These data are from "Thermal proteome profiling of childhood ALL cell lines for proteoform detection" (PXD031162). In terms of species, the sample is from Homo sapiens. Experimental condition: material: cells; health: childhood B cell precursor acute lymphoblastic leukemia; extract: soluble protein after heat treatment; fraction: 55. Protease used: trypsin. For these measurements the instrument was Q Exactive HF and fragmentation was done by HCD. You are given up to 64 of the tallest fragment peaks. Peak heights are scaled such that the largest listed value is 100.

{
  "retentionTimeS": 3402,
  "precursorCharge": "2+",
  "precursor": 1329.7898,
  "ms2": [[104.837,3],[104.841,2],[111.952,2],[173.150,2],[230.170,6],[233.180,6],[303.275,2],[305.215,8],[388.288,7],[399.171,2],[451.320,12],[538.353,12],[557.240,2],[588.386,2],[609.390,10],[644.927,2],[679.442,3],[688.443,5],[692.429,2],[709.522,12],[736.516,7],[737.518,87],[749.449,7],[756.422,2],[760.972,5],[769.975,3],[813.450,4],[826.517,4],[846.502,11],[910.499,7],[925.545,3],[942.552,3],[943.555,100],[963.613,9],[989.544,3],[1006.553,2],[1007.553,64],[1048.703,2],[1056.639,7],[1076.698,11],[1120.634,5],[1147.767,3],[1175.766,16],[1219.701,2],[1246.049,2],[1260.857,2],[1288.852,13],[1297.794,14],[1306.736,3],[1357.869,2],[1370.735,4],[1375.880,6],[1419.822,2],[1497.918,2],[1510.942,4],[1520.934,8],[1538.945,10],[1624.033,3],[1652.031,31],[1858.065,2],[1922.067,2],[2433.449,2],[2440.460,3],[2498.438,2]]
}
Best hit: (tmtpro)-K(tmtpro)PELVISYLPPGM(ox)ASK(tmtpro)
Est. probability: 0.99
Modifications: a TMTpro tag on the N-terminus, a TMTpro tag on K1, oxidation on M13 and a TMTpro tag on K16 | Elemental formula: C104[13C]21H207N21[15N]6O32S | Calculated mass: 2657.5648 Da | Precursor mass error: +0.1 ppm | Matched intensity: 88% | Bonds covered: 14 of 15 | Protein match: General transcription factor II-I (GTF2I, P78347) | Location: 645-660 | Species: Homo sapiens | Residues whose order the peaks leave open: P2-E3
Fragment ions:
- y1+, 451.320
- y2+, 538.353
- y3+, 609.390
- y4+, 756.422
- y5+, 813.450
- y6+, 910.499
- y7+, 1007.553
- y8+, 1120.634
- y10+, 1370.735
- y15+, 1922.067
- b1+, 737.518
- b3+, 963.613
- b4+, 1076.698
- b5+, 1175.766
- b6+, 1288.852
- b7+, 1375.880
- b8+, 1538.945
- b8++, 769.975
- b9+, 1652.031
- b9++, 826.517
- y4-CH4SO+, 692.429
- y5-CH4SO+, 749.449
- y6-CH4SO+, 846.502
- y7-CH4SO+, 943.555
- y7-H2O+, 989.544
- y8-CH4SO+, 1056.639
- y9-CH4SO+, 1219.701
- y10-CH4SO+, 1306.736
- y11-CH4SO+, 1419.822
- y15-CH4SO+, 1858.065
- b7-H2O+, 1357.869
- b8-H2O+, 1520.934
- b8-H2O++, 760.972
- a1+, 709.522
- a4+, 1048.703
- a5+, 1147.767
- a6+, 1260.857
- a8+, 1510.942
- a9+, 1624.033
- p-CH4SO++, 1297.794
- internal-PPGM(ox), 399.171
- internal-PPGM(ox)AS, 557.240
- tag ion, 305.215